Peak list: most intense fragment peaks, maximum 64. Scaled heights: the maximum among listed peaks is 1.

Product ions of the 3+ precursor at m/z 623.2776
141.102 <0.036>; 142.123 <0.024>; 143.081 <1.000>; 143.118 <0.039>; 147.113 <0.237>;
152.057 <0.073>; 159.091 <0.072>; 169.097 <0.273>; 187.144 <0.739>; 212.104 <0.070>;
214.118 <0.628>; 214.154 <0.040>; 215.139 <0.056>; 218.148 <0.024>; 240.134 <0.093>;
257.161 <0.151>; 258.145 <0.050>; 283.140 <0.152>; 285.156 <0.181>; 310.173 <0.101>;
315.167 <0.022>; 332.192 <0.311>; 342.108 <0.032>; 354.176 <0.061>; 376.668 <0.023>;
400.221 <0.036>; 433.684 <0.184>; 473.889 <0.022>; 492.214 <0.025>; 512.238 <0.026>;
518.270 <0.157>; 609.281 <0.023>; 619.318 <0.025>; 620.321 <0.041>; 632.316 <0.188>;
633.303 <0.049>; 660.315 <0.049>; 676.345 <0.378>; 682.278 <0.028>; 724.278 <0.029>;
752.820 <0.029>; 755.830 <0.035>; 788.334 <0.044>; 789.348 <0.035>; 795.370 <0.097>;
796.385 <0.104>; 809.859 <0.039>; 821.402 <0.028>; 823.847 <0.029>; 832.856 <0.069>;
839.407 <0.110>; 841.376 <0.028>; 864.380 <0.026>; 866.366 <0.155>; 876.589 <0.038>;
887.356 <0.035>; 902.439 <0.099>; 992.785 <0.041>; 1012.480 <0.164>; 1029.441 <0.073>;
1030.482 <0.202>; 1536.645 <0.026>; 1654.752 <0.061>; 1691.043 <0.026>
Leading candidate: AAAAASAVNDYYGTWGQK with an aluminium ion in place of three protons (+23.958 Da) (unlocalised)
Probability: 90%
Protein's organism: Caenorhabditis elegans
Annotation: 147.113 is y_1; 332.192 is y_3; 518.270 is y_4; 619.318 is y_5; 676.345 is y_6; 839.407 is y_7; 143.081 is b_2; 214.118 is b_3; 285.156 is b_4; 866.366 is b_10; 1029.441 is b_11; 1536.645 is b_15; 257.161 is y_2-18; 258.145 is y_2-17; 315.167 is y_3-17; 821.402 is y_7-18; 159.091 is imm. W

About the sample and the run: The sample is from Caenorhabditis elegans. Experimental condition: material: whole worm lysate, RNA bait pulldown; time: gravid adult; medium: NGM plates with E. coli HB101. enzyme=trypsin. MS/MS acquired on Q Exactive. Peaks come from MaxQuant's processed lists, in which most multiply charged fragments are given as 1+.